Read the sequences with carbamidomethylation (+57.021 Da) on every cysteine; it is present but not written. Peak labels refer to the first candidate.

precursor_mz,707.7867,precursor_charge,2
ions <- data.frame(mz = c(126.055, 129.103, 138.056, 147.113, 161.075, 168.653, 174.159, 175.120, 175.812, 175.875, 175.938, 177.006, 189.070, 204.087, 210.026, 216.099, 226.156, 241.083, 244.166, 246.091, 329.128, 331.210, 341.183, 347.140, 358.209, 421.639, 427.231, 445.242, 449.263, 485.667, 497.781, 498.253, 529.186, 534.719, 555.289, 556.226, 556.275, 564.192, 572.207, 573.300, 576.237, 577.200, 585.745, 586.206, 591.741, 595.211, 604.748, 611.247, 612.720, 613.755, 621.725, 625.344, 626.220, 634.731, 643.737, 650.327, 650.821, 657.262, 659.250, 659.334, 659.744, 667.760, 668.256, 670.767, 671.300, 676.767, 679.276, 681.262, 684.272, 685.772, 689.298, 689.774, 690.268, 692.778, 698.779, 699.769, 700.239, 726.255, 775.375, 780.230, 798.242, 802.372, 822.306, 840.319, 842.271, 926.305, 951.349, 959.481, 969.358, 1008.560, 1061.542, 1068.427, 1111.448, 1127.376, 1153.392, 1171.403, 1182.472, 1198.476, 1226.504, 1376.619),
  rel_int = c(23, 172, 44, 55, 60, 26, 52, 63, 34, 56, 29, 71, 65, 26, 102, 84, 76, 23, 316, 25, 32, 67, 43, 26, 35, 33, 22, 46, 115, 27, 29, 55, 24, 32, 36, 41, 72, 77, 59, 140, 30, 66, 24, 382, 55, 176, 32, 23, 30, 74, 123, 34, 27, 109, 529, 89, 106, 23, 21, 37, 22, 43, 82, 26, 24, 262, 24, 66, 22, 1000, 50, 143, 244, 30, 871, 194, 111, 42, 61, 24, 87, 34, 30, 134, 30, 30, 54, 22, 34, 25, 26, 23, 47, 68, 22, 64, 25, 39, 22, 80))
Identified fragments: [(129.103, "y1-H2O"), (147.113, "y1"), (161.075, "a2"), (189.070, "b2"), (226.156, "y2-H2O"), (244.166, "y2"), (246.091, "b3"), (329.128, "b4-H2O"), (341.183, "y3-NH3"), (347.140, "b4"), (358.209, "y3"), (427.231, "y4-H2O"), (445.242, "y4"), (534.719, "y10^2"), (555.289, "y5-H2O"), (556.275, "y5-NH3"), (573.300, "y5"), (576.237, "y11-H2O^2"), (604.748, "y12-H2O^2"), (613.755, "y12^2"), (670.767, "y13-NH3^2"), (679.276, "y13^2"), (689.298, "b8"), (698.779, "prec-H2O^2"), (822.306, "y8-H2O"), (840.319, "y8"), (842.271, "b9"), (951.349, "y9-H2O"), (969.358, "y9"), (1068.427, "y10"), (1153.392, "b12-H2O"), (1171.403, "b12"), (1226.504, "y12")]
ID: GMGTVEGGDQSNPK + a calcium ion in place of two protons (+37.947 Da) (site open)
Chance of being right: 90%
Source protein: Treacle protein (TCOF1, Q13428)
Precursor neutral mass: 1413.559 Da

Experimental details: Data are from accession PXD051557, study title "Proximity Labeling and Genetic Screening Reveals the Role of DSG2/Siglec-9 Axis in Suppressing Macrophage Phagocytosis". The sample analysed here came from Homo sapiens. Experimental condition: strain: A375 melanoma cell line; material: cells; extract: streptavidin enrichment of biotinylated proteins. Digestion: trypsin. Recorded with HCD fragmentation (instrument: Q Exactive).